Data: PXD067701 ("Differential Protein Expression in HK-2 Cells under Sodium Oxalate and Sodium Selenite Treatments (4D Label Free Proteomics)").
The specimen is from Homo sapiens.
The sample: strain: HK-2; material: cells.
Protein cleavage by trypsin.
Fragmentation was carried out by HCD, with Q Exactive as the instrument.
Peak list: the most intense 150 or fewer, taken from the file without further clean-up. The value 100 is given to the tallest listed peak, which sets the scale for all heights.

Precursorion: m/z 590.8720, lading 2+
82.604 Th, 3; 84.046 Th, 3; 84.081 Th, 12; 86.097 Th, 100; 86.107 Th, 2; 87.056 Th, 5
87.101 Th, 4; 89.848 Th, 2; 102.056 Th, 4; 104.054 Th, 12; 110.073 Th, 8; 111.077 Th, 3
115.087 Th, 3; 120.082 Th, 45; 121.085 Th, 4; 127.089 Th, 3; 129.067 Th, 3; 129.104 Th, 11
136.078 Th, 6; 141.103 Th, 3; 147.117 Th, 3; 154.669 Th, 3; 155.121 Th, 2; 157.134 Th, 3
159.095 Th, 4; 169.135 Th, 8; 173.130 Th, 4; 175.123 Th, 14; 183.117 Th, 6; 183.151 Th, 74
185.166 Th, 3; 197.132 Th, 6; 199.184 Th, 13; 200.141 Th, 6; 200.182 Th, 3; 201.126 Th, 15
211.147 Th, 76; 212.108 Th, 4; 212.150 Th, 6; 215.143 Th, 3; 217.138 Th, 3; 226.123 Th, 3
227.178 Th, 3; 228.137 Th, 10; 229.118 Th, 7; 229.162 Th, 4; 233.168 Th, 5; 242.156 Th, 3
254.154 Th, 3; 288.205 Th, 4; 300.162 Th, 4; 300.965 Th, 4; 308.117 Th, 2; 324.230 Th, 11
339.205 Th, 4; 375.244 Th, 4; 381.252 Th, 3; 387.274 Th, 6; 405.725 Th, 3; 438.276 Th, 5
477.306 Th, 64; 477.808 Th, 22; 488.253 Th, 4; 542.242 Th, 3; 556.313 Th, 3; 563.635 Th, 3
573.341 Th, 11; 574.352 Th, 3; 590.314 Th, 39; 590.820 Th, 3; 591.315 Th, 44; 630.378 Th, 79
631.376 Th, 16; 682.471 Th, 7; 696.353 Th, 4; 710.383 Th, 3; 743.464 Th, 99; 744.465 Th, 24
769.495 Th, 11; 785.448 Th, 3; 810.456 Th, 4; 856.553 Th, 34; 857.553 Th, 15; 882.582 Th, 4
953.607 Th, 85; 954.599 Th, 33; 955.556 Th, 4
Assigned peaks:
| m/z | ion |
|---|---|
| 175.123 | y1 +R |
| 288.205 | y2 +L |
| 387.274 | y3 +V |
| 630.378 | y5 +GW |
| 743.464 | y6 +I |
| 856.553 | y7 +L |
| 953.607 | y8 +P |
| 477.306 | y8²⁺ |
| 129.067 | b2 +AG |
| 228.137 | b3 +V |
| 438.276 | b5 +PL |
| 200.141 | a3 |
| 169.135 | int. VP-CO |
| 183.151 | int. PL-CO |
| 197.132 | int. VP |
| 199.184 | int. LI-CO |
| 211.147 | int. PL |
| 227.178 | int. LI |
| 254.154 | int. GVP |
| 324.230 | int. PLI |
| 381.252 | int. PLIG |
| 86.097 | imm. L/I |
| 159.095 | imm. W |
| 87.101 | imm. L/I+i |
| 212.150 | int. PL+i |
| 477.808 | y8²⁺+i |
| 631.376 | y5+i |
| 744.465 | y6+i |
| 857.553 | y7+i |
Sequences that fit:
1. AGVPLIGWVLR (0.99)
Chemical formula: C57H93N15O12 | Theoretical neutral mass: 1179.7128 Da | Mass error: +14.1 ppm | Share of listed intensity explained: 66% | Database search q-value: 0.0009 | Source protein: N-acylneuraminate cytidylyltransferase (CMAS, Q8NFW8) | Position in protein: 67-77 | Cleavage: one end was not made by the enzyme | Stretches of unproven order: A1-G2, G7-W8